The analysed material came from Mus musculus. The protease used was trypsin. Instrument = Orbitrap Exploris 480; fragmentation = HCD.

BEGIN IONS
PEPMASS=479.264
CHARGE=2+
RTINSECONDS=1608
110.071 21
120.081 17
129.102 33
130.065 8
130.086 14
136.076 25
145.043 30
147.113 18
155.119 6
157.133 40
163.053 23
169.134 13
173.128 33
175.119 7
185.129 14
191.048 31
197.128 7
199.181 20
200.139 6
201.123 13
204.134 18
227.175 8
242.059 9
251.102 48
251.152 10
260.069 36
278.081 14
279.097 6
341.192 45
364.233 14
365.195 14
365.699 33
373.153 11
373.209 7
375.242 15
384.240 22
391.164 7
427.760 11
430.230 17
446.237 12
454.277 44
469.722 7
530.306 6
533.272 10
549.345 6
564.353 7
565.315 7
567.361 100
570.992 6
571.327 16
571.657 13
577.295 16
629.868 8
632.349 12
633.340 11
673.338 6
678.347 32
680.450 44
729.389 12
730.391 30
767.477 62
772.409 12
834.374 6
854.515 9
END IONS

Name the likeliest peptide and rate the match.
* CSSILLHGK, probability 0.99

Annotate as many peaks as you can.
147.113: y1
204.134: y2
341.192: y3
454.277: y4
567.361: y5
680.450: y6
767.477: y7
384.240: y7++
854.515: y8
427.760: y8++
191.048: b2
278.081: b3
391.164: b4
129.102: y1-H2O
130.086: y1-NH3
260.069: b3-H2O
373.153: b4-H2O
163.053: a2
173.128: SI-CO internal
199.181: IL-CO internal
201.123: SI internal
227.175: IL internal
251.152: LH internal
364.233: LLH internal
110.071: imm H

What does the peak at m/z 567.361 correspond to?
m/z 567.361 is assigned as y5, that is, the last 5 residues (LLHGK), charge 1+.

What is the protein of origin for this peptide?
Sodium/potassium-transporting ATPase subunit alpha-1 (Atp1a1, Q8VDN2), residues 518 to 526.